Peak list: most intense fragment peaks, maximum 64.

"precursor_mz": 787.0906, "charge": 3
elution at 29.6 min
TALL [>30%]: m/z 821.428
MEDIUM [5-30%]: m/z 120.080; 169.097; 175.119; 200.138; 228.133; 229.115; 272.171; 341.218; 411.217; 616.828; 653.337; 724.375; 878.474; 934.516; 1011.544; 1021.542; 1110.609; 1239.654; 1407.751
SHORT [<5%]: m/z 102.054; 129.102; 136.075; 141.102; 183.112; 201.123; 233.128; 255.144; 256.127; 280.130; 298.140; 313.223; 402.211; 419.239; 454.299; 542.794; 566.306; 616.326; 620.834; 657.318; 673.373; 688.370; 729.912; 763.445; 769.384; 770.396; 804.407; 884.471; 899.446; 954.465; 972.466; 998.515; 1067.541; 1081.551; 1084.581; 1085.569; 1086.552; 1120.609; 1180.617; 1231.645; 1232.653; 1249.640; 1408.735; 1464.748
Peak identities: y1 (175.119) | y2 (272.171) | y3 (419.239) | y4 (566.306) | y5 (653.337) | y6 (724.375) | y7 (821.428) | y7++ (411.217) | y8 (934.516) | y9 (1021.542) | y10 (1120.609) | b2 (228.133) | b3 (341.218) | b4 (454.299) | b9 (1011.544) | b10 (1110.609) | b11 (1239.654) | y2-NH3 (255.144) | y3-NH3 (402.211) | y7-NH3 (804.407) | y11-H2O (1231.645) | y11-H2O++ (616.326) | b13-H2O (1407.751) | b13-NH3 (1408.735) | a2 (200.138) | a3 (313.223) | int(PA-CO) (141.102) | int(PA) (169.097) | int(SI-H2O) (183.112) | int(SI) (201.123) | int(PAS) (256.127) | imm E (102.054) | imm F (120.080) | y11-H2O isotope (1232.653)
Peptide call: NLLLGQEKDVEVSIPASFFPR 99%
Intensity explained: 77%; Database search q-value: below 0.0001; Order not shown by the fragments: N1-L2, G5-D9

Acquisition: The proteins underwent trypsin digestion. The mass spectrometer was Orbitrap Exploris 480.